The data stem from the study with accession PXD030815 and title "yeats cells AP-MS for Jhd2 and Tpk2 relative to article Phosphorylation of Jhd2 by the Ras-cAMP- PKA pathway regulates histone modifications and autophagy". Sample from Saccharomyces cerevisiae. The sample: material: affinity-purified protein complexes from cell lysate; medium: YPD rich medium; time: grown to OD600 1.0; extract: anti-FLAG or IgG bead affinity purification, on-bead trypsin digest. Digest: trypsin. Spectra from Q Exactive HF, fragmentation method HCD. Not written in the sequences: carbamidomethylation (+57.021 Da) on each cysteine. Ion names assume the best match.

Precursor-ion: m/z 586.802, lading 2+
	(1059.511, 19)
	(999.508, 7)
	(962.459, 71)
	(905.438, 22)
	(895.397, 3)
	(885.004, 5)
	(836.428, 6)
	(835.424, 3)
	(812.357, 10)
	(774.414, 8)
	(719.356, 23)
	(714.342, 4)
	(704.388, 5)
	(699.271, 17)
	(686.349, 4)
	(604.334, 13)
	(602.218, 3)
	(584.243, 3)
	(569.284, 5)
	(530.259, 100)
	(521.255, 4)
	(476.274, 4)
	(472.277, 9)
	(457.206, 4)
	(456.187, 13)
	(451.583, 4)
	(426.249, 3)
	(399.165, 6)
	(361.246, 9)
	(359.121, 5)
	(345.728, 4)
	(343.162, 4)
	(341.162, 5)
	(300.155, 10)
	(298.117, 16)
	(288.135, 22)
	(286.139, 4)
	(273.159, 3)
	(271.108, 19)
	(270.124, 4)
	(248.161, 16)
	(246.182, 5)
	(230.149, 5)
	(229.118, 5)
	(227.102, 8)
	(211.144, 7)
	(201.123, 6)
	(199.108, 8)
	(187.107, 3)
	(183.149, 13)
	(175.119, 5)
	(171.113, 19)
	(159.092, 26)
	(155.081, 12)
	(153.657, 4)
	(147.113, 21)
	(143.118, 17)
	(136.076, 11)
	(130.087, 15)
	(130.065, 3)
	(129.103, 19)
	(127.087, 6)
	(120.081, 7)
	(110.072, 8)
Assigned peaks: y1 147.113 | y2 248.161 | y3 361.246 | y4 476.274 | y5 604.334 | y6 719.356 | y7 905.438 | y8 962.459 | y9 1059.511 | y9++ 530.259 | b2 211.144 | b7 812.357 | y1-H2O 129.103 | y1-NH3 130.087 | y2-H2O 230.149 | y9-H2O++ 521.255 | a2 183.149 | internal-PG-CO 127.087 | internal-PG 155.081 | internal-DI-CO 201.123 | internal-DI 229.118 | internal-PGW 341.162 | internal-DQD 359.121 | internal-PGWD 456.187 | internal-PGWDQ 584.243 | internal-PGWDQD 699.271 | Imm-W 159.092
Proposed sequence: LPGWDQDITK (confidence 99%)
Molecular formula: C53H81N13O17
Theoretical neutral mass: 1171.5873 Da
Intensity explained: 64%
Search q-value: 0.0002
Protein match: Adenylosuccinate synthetase (ADE12, P80210)
Position in protein: 380-389
Organism: Saccharomyces cerevisiae
Precursor neutral mass: 1171.589 Da
Order not fixed by the main ion series: none